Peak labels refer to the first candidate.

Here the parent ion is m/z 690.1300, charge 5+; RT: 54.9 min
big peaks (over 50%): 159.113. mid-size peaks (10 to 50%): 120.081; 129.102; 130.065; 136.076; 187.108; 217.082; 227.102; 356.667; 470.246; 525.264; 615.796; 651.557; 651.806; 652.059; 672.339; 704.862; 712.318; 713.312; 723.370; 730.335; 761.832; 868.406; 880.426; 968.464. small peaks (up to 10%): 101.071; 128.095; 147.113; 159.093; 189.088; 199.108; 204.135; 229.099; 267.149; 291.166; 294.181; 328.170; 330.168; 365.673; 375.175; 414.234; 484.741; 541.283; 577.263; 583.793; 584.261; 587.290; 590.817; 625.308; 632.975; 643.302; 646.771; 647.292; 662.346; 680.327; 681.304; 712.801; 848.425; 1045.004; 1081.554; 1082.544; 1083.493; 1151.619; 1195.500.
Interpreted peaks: y1 = 147.11, y2 = 204.14, y3 = 291.17, y9 = 968.46, y9++ = 484.74, y10 = 1081.55, y10++ = 541.28, y11++ = 590.82, y13++ = 704.86, y13+++ = 470.25, b6 = 643.30, b7 = 730.34, y1-H2O = 129.10, y2-NH3 = 187.11, b7-H2O = 712.32, b7-NH3 = 713.31, internal PMV = 328.17, Q immonium = 101.07, F immonium = 120.08, Y immonium = 136.08
Hits:
  LGDTQQSIPGN[Deamidated]EERFDSYPMVLGAQHFHSGK [55%]
  LGDTQQSIPGNEERFDSYPMVLGAQHFHSGK selected as M+1 [35%]
The 1 Da shift has two readings: isotope or deamidation.
Protein: E3 ubiquitin-protein ligase TRIM21 (TRIM21, P19474) | Protein positions: 311-341

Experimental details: The material is from Homo sapiens. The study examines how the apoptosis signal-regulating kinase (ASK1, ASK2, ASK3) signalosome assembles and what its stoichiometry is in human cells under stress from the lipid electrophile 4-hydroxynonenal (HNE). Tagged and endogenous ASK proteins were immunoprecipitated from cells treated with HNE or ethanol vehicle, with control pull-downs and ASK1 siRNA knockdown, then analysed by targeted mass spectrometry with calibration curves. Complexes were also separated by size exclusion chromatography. Recorded for this sample: tag: FLAG. Proteolysis was carried out with trypsin. MS/MS fragmentation: HCD.